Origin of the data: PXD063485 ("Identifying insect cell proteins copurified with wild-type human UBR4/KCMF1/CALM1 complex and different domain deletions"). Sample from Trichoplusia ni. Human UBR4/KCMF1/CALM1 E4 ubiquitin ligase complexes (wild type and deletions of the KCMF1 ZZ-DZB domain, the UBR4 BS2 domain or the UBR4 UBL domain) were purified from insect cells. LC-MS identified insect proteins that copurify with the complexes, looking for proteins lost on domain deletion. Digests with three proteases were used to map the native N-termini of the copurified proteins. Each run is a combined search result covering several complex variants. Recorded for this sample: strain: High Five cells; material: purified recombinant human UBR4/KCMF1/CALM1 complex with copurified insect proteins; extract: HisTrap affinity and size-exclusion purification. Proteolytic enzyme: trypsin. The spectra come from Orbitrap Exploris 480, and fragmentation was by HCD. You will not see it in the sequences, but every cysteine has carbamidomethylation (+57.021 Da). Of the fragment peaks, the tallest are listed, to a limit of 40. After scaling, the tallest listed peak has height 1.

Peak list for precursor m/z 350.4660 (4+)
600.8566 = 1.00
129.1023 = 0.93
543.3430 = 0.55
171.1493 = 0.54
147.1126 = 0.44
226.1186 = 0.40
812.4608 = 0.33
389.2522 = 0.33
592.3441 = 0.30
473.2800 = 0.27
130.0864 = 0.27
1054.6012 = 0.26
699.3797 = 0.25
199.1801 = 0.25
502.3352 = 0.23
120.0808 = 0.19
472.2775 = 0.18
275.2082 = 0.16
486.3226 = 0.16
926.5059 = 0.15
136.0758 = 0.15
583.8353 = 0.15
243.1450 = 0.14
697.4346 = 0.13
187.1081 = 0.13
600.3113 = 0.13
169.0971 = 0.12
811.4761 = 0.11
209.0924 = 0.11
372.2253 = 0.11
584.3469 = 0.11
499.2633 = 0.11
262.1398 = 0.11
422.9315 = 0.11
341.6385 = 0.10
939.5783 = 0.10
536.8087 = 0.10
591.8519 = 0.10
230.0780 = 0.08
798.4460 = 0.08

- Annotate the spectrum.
  129.1023: y1-H2O, 130.0864: y1-NH3, 147.1126: y1, 171.1493: a2, 230.0780: internal DN, 243.1450: internal NK, 275.2082: y2, 372.2253: y3-NH3, 389.2522: y3, 486.3226: y8++, 499.2633: internal DNLR, 502.3352: y4, 543.3430: y9++, 591.8519: y10-H2O++, 592.3441: y10-NH3++, 600.8566: y10++, 798.4460: b7

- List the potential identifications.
  VVDNLRTVINKK (confident)

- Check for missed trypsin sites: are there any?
  2, after R6 and K11.